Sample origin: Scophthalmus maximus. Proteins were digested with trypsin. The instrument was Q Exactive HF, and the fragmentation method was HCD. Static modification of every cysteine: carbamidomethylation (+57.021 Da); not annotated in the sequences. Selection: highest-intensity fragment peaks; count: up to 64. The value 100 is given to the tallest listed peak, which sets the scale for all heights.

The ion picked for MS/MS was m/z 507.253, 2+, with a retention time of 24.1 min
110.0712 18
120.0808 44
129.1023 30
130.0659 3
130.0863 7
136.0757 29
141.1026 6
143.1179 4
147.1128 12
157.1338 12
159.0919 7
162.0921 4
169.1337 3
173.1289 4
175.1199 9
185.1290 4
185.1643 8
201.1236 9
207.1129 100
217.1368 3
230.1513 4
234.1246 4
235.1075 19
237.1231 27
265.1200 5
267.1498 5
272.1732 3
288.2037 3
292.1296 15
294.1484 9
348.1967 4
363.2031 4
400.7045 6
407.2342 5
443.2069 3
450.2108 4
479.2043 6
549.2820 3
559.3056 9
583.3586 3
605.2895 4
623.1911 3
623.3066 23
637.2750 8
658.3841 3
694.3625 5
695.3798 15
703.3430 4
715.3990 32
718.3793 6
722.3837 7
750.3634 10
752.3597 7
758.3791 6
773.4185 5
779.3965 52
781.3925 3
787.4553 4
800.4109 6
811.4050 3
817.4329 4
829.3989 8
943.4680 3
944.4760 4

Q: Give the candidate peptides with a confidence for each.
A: SFGVSELM[Oxidation]K - very high, 99%

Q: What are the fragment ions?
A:
207.11: a2
779.40: y7
120.08: imm(F)
715.40: y7-CH4SO
129.10: y1-H2O
623.31: y5
235.11: b2
292.13: b3
147.11: y1
559.31: y5-CH4SO
294.15: y2
130.09: y1-NH3
407.23: y3
230.15: y2-CH4SO

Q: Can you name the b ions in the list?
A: b2 and b3.